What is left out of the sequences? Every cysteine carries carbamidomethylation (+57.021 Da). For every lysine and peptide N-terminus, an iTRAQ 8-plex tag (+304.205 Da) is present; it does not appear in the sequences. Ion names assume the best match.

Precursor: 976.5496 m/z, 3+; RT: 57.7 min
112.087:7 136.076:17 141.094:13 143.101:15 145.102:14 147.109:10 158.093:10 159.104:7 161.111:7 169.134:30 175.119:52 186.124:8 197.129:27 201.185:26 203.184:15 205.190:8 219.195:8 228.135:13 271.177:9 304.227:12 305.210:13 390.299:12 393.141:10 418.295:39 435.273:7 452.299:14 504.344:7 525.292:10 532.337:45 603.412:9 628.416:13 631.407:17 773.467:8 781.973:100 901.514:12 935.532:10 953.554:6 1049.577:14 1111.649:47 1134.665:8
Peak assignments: y(1) +R = 175.119 | y(5) = 628.416 | y(8) +GSE = 901.514 | y(10) +PL = 1111.649 | y(14)++ = 781.973 | b(1) +I = 418.295 | b(2) +N = 532.337 | b(3) +V = 631.407 | y(1)-NH3 = 158.093 | y(2)-NH3 = 271.177 | y(14)-NH3++ = 773.467 | a(1) = 390.299 | a(2) = 504.344 | a(3) = 603.412 | int. PV-CO = 169.134 | int. PV = 197.129 | int. LN = 228.135 | int. YND = 393.141 | int. PVVR = 452.299 | immonium R-NH3 = 112.087 | immonium Y = 136.076 | tag ion = 305.210
Proposed sequence: INVYNDLNDPVVRPLGSENLLLR 0.90
Molecular formula: C123[13C]7H215N36[15N]O39
Explained intensity: 72%
Bond coverage: 8 of 22
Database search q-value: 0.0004
Order not fixed by the main ion series: Y4-D9, P10-R13, P14-L15, G16-E18, N19-L22

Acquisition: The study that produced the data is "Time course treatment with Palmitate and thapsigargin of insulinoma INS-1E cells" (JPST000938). Sampled organism(s): Rattus rattus. Enzymatic digestion was performed using trypsin. The spectra come from LTQ Orbitrap Velos, and fragmentation was by HCD.